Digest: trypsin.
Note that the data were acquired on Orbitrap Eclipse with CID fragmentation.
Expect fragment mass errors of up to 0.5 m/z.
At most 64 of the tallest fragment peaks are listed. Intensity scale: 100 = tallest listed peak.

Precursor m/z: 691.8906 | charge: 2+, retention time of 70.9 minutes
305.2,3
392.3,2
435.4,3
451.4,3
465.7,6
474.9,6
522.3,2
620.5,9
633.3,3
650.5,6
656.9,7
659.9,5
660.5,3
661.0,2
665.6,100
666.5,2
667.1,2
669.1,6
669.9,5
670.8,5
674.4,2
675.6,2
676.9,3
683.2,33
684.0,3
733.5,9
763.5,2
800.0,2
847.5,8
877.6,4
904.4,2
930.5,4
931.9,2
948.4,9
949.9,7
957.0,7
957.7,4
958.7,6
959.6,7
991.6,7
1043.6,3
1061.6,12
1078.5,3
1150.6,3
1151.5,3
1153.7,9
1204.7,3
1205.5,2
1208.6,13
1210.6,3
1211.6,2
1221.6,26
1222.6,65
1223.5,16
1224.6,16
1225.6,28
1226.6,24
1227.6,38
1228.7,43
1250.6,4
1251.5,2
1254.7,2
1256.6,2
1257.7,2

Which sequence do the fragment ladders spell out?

The precursor m/z of 691.8906 at charge 2+ translates to a neutral mass of 1381.767 Da.

y ions, from the C-terminus, starting at water plus a proton (19.018):
y 435.4: +416.4 = an unassigned stretch
y 650.5: +215.1 = possibly N + T, or Q + S
y 763.5: +113.0 = L/I
y 877.6: +114.1 = N
y 991.6: +114.0 = N
From the last y ion up to MH+: 391.2 = S with the terminal +304.21

b series from the N-terminal end, starting value H+ (1.007):
b1 392.3: +391.3 = S with the terminal +304.21
b3 620.5: +228.2 = possibly D + L/I, or E + V, or M + P, or N + N
b4 733.5: +113.0 = L/I
b5 847.5: +114.0 = N
b6 948.4: +100.9 = T
b7 1061.6: +113.2 = L/I
b8 1208.6: +147.0 = F
The last b ion falls 156.2 short of MH+ minus water, which corresponds to R

It matches (tmtpro)-SNNINTLFR, which is 1381.764 Da by calculation. These steps cannot tell L from I.

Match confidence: secure, 99%
Peak identities:
y2-NH3: 305.2
b1: 392.3
y3: 435.4
b3: 620.5
y5-NH3: 633.3
y5: 650.5
precursor-H2O(2+): 683.2
b4: 733.5
y6: 763.5
b5: 847.5
y7: 877.6
b6-H2O: 930.5
b6: 948.4
y8: 991.6
b7-H2O: 1043.6
b7: 1061.6
b8: 1208.6